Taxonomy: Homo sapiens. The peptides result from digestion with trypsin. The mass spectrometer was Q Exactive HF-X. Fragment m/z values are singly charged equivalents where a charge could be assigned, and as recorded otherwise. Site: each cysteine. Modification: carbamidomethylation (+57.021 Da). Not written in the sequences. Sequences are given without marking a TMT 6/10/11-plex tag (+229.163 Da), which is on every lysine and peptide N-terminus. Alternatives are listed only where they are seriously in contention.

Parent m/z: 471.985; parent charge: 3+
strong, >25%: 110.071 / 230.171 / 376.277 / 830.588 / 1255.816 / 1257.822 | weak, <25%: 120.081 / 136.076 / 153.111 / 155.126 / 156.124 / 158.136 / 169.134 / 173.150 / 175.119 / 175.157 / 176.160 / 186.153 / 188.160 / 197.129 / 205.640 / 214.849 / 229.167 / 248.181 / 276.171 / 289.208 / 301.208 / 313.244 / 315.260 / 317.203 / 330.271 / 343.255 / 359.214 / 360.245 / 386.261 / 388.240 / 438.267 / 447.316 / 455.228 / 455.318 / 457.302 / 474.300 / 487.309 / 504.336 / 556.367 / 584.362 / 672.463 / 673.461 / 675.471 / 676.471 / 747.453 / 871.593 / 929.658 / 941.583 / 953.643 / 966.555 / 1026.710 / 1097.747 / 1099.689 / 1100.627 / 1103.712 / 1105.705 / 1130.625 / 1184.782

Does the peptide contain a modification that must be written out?
None.

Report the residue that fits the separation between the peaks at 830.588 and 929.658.
Difference 99.070, in line with valine (V) (residue mass 99.068).

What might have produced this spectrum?
SAPVPKK
Confidence in the match: 0.98

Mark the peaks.
376.28 → y1 +K
830.59 → y3 +PK
929.66 → y4 +V
1026.71 → y5 +P
1097.75 → y6 +A
317.20 → b1 +S
388.24 → b2 +A
584.36 → b4 +PV
289.21 → a1
360.25 → a2
457.30 → a3
556.37 → a4
230.17 → tag ion

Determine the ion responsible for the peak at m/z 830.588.
m/z 830.588 = y3; the last 3 residues (PKK), charge 1+.

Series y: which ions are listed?
y1, y3, y4, y5 and y6.